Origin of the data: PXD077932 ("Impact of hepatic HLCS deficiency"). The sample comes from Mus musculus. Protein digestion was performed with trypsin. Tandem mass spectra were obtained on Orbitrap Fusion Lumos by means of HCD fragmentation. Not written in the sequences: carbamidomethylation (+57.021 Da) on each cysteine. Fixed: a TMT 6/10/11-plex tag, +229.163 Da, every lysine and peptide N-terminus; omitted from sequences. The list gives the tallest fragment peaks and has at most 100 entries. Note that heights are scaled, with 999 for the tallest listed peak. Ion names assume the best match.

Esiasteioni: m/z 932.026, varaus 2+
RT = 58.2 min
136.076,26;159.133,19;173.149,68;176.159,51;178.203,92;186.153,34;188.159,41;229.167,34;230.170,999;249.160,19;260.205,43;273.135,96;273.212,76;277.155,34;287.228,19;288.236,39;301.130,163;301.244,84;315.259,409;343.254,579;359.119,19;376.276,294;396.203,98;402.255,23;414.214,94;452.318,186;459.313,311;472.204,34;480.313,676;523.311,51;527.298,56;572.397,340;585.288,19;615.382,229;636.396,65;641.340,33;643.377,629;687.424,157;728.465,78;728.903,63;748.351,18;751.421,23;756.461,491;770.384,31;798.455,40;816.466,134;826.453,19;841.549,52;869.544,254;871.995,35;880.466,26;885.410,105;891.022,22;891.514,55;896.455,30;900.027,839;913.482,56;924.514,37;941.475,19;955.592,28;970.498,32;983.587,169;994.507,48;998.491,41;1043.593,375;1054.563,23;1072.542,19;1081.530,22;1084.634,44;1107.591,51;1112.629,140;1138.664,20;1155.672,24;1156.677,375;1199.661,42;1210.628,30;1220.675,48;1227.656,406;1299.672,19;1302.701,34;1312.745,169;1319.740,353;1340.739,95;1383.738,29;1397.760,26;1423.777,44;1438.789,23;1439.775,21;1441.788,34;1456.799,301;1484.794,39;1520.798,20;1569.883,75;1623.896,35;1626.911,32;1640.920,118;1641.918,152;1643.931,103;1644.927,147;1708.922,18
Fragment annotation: 376.276 (y1); 523.311 (y2); 636.396 (y3); 751.421 (y4); 880.466 (y5); 994.507 (y6); 1107.591 (y7); 1220.675 (y8); 1383.738 (y9); 1520.798 (y10); 343.254 (b1); 480.313 (b2); 643.377 (b3); 756.461 (b4); 869.544 (b5); 983.587 (b6); 1112.629 (b7); 1227.656 (b8); 1340.739 (b9); 459.313 (y2-CH4SO); 572.397 (y3-CH4SO); 687.424 (y4-CH4SO); 816.466 (y5-CH4SO); 1043.593 (y7-CH4SO); 1156.677 (y8-CH4SO); 1319.740 (y9-CH4SO); 1456.799 (y10-CH4SO); 1210.628 (b8-NH3); 1423.777 (b10-CH4SO); 315.259 (a1); 452.318 (a2); 615.382 (a3); 728.465 (a4); 841.549 (a5); 955.592 (a6); 1084.634 (a7); 1199.661 (a8); 1312.745 (a9); 900.027 (precursor-CH4SO(2+)); 359.119 (NED internal); 414.214 (HYL internal); 472.204 (LNED internal); 527.298 (HYLL internal); 136.076 (Y immonium); 230.170 (cleaved tag)
Best match: IHYLLNEDIM(+15.99)K (prob. 99%)
PTMs: oxidation on M10 | Formula: C79[13C]8H141N17[15N]2O23S | Monoisotopic mass: 1862.0378 Da | Matched intensity: 79% | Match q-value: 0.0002 | Protein: Pregnancy zone protein (Pzp, Q61838) | Location: 477-487 | Precursor neutral mass: 1862.037 Da